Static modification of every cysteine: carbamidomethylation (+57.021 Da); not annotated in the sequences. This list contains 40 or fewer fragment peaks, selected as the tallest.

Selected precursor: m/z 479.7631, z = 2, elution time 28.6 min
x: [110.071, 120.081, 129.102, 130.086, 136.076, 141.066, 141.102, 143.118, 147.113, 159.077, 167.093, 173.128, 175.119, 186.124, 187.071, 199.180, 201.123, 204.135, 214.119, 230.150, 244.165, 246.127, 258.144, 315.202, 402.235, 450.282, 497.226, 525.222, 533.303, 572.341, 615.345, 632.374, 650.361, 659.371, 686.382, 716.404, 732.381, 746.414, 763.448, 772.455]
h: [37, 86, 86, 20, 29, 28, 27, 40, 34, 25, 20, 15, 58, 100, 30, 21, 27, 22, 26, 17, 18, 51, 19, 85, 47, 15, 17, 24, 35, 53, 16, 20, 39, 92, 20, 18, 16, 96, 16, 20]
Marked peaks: 147.113 y1, 315.202 y3, 402.235 y4, 572.341 y6, 659.371 y7, 772.455 y8, 187.071 b2, 129.102 y1-18, 130.086 y1-17, 201.123 y2-17, 159.077 a2, 258.144 LSG internal
Candidate: ADLSGISPAK - near certain, 99%
Modified residues: none; Chemical formula: C41H71N11O15; Calculated mass: 957.5131 Da; Bond coverage: 6 of 9; Protein: Serpin B7 (SERPINB11, F6YAV2)

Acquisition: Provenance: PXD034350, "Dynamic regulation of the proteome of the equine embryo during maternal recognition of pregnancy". Taxonomy: Equus caballus. Sample details: material: embryo (conceptus). enzyme=trypsin. Mass spectrometer: Q Exactive HF. Fragmentation method: HCD.